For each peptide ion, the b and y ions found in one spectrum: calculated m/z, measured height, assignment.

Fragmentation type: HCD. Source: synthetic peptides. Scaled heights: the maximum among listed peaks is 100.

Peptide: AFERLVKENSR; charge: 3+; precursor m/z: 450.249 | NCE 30
175.1190: 21.6 (y1), 219.1128: 8.1 (b2), 262.1510: 8.1 (y2), 317.1694: 16.2 (y5^2), 376.1939: 29.7 (y3), 501.2962: 18.9 (y8^2), 504.2565: 13.5 (b4), 505.2365: 72.9 (y4), 565.8174: 100.0 (y9^2), 617.3406: 24.3 (b5)
633.3315: 43.2 (y5), 639.3517: 86.5 (y10^2), 716.4090: 29.7 (b6), 732.3999: 2.7 (y6), 844.5040: 5.4 (b7), 845.4839: 5.4 (y7)

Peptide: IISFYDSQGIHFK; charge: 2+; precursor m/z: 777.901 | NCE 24
147.1128: 5.0 (y1), 227.1754: 48.0 (b2), 294.1812: 15.0 (y2), 314.2074: 20.0 (b3), 431.2401: 24.0 (y3), 461.2758: 4.0 (b4), 544.3242: 3.0 (y4), 547.7669: 9.0 (y9^2), 601.3456: 13.0 (y5), 621.3011: 14.0 (y10^2)
624.3392: 3.0 (b5), 664.8171: 100.0 (y11^2), 721.3591: 23.0 (y12^2), 729.4042: 4.0 (y6), 739.3661: 5.0 (b6), 816.4363: 20.0 (y7), 931.4632: 32.0 (y8), 954.4567: 2.0 (b8), 1011.4782: 2.0 (b9), 1094.5265: 38.0 (y9)
1124.5623: 2.0 (b10), 1241.5950: 16.0 (y10), 1261.6212: 6.0 (b11), 1328.6270: 73.0 (y11), 1408.6896: 3.0 (b12), 1441.7111: 2.0 (y12)

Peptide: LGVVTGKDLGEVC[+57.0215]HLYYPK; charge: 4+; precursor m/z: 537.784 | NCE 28
147.1128: 2.1 (y1), 171.1128: 14.0 (b2), 244.1656: 19.4 (y2), 270.1812: 10.8 (b3), 369.2496: 1.1 (b4), 407.2289: 5.4 (y3), 410.7213: 3.2 (y6^2), 490.7366: 5.4 (y7^2), 540.2708: 6.5 (y8^2), 541.2729: 4.3 (y13^3)
560.2801: 7.5 (y14^3), 570.2922: 5.4 (y4), 593.9626: 47.3 (y15^3), 604.7921: 2.1 (y9^2), 626.9855: 57.0 (y16^3), 633.3028: 9.7 (y10^2), 660.0083: 24.7 (y17^3), 679.0154: 100.0 (y18^3), 683.3763: 6.5 (y5), 689.8448: 7.5 (y11^2)
733.3770: 3.2 (b14^2), 747.3583: 10.8 (y12^2), 770.4407: 3.2 (b8), 811.4058: 3.2 (y13^2), 820.4352: 7.5 (y6), 839.9165: 11.8 (y14^2), 871.4507: 2.1 (b16^2), 890.4404: 19.4 (y15^2), 939.9745: 7.5 (y16^2), 980.4658: 4.3 (y7)
1079.5343: 2.1 (y8), 1265.5983: 1.1 (y10)

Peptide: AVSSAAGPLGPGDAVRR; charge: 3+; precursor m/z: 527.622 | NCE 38
171.1128: 35.0 (b2), 175.1190: 34.0 (y1), 251.1664: 5.0 (y4^2), 258.1448: 7.0 (b3), 331.2201: 2.0 (y2), 385.7170: 12.0 (y7^2), 414.2278: 26.0 (y8^2), 470.7698: 7.0 (y9^2), 501.3256: 29.0 (y4), 519.2961: 35.0 (y10^2)
547.8069: 54.0 (y11^2), 583.3254: 51.0 (y12^2), 616.3525: 2.0 (y5), 618.8440: 29.0 (y13^2), 662.3600: 24.0 (y14^2), 673.3740: 2.0 (y6), 705.8760: 100.0 (y15^2), 754.4094: 7.0 (b9), 755.4102: 2.0 (y16^2), 770.4268: 8.0 (y7)
811.4308: 10.0 (b10), 827.4482: 11.0 (y8), 940.5323: 3.0 (y9), 1037.5851: 2.0 (y10), 1094.6066: 3.0 (y11)

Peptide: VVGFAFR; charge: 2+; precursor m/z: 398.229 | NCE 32
175.1190: 14.0 (y1), 199.1441: 10.0 (b2), 256.1656: 2.0 (b3), 322.1874: 2.0 (y2), 393.2245: 7.0 (y3), 540.2929: 5.0 (y4), 597.3143: 100.0 (y5), 696.3828: 19.0 (y6)

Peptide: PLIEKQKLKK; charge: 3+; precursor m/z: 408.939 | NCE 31
147.1128: 84.0 (y1), 211.1441: 50.0 (b2), 258.6970: 4.0 (y4^2), 275.2078: 26.0 (y2), 324.2282: 13.0 (b3), 386.7738: 9.0 (y6^2), 451.2951: 20.0 (y7^2), 453.2708: 14.0 (b4), 507.8371: 100.0 (y8^2), 516.3868: 23.0 (y4)
539.8528: 6.0 (b9^2), 564.3792: 75.0 (y9^2), 772.5403: 12.0 (y6), 901.5829: 23.0 (y7)

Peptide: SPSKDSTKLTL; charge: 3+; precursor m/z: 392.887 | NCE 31
132.1019: 100.0 (y1), 185.0921: 57.0 (b2), 233.1496: 71.0 (y2), 258.1266: 12.0 (b5^2), 272.1241: 10.0 (b3), 400.2191: 7.0 (b4), 453.2687: 11.0 (y8^2), 474.3286: 24.0 (y4), 496.7848: 31.0 (y9^2), 515.2460: 17.0 (b5)
523.2798: 9.0 (b10^2), 545.3112: 44.0 (y10^2), 575.3763: 17.0 (y5), 662.4083: 11.0 (y6), 703.3257: 12.0 (b7), 777.4352: 33.0 (y7), 905.5302: 10.0 (y8), 992.5623: 14.0 (y9)

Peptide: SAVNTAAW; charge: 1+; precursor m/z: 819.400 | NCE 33
159.0764: 32.2 (b2), 205.0972: 37.3 (y1), 258.1448: 50.8 (b3), 276.1343: 55.9 (y2), 347.1714: 15.3 (y3), 372.1878: 45.8 (b4), 448.2191: 22.0 (y4), 473.2354: 76.3 (b5), 544.2725: 100.0 (b6), 562.2620: 16.9 (y5)
615.3097: 64.4 (b7), 661.3304: 5.1 (y6)

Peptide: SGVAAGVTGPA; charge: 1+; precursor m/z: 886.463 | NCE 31
187.1077: 88.0 (y2), 244.1292: 70.0 (y3), 315.1663: 41.0 (b4), 345.1768: 59.0 (y4), 386.2034: 58.0 (b5), 443.2249: 100.0 (b6), 444.2453: 13.0 (y5), 501.2667: 22.0 (y6), 542.2933: 72.0 (b7), 572.3038: 18.0 (y7)
643.3409: 50.0 (y8), 700.3624: 26.0 (b9)

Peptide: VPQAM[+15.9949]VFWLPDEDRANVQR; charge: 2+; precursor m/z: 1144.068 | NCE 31
175.1190: 60.0 (y1), 543.2595: 40.0 (b5), 587.3260: 40.0 (y5), 642.3279: 20.0 (b6), 743.4271: 100.0 (y6), 858.4540: 40.0 (y7), 987.4966: 80.0 (y8), 1088.5597: 20.0 (b9), 1094.5338: 20.0 (y18^2), 1199.5763: 40.0 (y10)